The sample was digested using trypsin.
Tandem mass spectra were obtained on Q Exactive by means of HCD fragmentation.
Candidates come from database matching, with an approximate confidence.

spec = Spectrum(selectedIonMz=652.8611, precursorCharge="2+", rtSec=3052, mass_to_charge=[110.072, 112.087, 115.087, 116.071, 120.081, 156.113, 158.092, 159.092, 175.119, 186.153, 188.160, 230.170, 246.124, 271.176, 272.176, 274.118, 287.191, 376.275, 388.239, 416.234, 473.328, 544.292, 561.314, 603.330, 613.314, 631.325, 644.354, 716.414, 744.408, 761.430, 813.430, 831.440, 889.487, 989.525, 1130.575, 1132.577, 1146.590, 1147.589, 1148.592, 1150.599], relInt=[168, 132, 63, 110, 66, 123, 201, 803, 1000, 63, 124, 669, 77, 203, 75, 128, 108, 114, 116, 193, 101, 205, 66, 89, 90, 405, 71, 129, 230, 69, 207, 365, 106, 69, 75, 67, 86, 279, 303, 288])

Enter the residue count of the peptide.
The peptide has 9 residues.

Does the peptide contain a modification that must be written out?
The answer is yes: a TMT 6/10/11-plex tag on the N-terminus.

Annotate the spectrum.
112.09 imm(R-NH3), 158.09 y1-NH3, 159.09 imm(W), 175.12 y1, 230.17 cleaved tag, 246.12 internal SW-CO, 271.18 y2-NH3, 274.12 internal SW, 287.19 b1, 388.24 a2, 416.23 b2, 544.29 b3, 561.31 y4, 603.33 a4, 613.31 b4-H2O, 631.33 b4, 644.35 p-NH3++, 716.41 a5, 744.41 b5, 761.43 y6, 813.43 b6-H2O, 831.44 b6, 889.49 y7

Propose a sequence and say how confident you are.
* (+229.16)-GEQSISWLR (99%)

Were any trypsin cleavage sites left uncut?
Count: 0.

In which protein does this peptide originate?
MAM domain-containing protein 2 (MAMDC2, Q7Z304), residues 617 to 625.